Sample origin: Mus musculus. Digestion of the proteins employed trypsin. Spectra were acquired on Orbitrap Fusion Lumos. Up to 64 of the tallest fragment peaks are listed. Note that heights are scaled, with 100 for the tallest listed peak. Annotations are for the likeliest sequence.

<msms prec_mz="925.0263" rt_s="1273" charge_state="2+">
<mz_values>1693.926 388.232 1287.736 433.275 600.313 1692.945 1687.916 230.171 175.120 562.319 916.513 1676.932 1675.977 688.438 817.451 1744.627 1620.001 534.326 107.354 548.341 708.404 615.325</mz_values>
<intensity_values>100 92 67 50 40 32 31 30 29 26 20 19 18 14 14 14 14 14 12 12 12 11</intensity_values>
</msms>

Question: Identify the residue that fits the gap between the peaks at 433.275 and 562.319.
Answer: The difference is 129.044, which corresponds to glutamate (E), residue mass 129.043.

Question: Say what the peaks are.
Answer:
mz,ion
175.120,y1
388.232,y3
600.313,y5
1287.736,y9
433.275,b1
562.319,b2
534.326,a2
916.513,parent-NH3²⁺
688.438,internal PASK[TMTpro]

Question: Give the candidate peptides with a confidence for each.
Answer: [TMTpro]-QEPASK[TMTpro]PDVNR
Posterior probability: 0.99

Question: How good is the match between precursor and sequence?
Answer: The expected m/z is 925.0248, making the error +1.6 ppm.